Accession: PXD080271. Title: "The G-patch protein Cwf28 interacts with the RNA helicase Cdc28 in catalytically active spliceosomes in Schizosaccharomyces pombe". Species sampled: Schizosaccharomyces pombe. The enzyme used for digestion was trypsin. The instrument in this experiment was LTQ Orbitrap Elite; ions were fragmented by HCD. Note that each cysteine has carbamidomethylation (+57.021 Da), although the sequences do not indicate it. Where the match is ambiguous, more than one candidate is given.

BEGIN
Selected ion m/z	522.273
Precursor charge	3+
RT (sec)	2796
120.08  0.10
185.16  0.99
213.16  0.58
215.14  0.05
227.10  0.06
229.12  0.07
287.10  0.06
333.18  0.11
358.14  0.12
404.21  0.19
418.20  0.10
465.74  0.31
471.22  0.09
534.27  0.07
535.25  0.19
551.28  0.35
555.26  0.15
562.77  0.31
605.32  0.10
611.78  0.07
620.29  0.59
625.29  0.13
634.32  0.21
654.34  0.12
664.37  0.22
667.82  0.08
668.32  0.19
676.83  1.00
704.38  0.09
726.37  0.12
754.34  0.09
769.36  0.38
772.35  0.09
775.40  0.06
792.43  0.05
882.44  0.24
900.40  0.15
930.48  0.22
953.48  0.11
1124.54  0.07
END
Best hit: LVIDGNAIDVHNER
Certainty: 99%
Formula: C66H109N21O23
Share of listed intensity explained: 65%
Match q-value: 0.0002
Protein: Glyceraldehyde-3-phosphate dehydrogenase 1 (tdh1, P78958)
Species: Schizosaccharomyces pombe
Residues the ladder does not order: N12-R14
Interpreted peaks: y3 (418.20), y4 (555.26), y5 (654.34), y6 (769.36), y7 (882.44), y8 (953.48), y9(2+) (534.27), y10 (1124.54), y10(2+) (562.77), y11(2+) (620.29), y12(2+) (676.83), y13(2+) (726.37), b2 (213.16), y11-NH3(2+) (611.78), y12-H2O(2+) (667.82), y12-NH3(2+) (668.32), a2 (185.16), ID internal (229.12), DGN internal (287.10), DGNA internal (358.14)
Probably co-isolated: EIRDEEQLFAGEK [z=3] - y3 (333.18), y4 (404.21), y5 (551.28), y6 (664.37), b6 (772.35), y7 (792.43), b7 (900.40)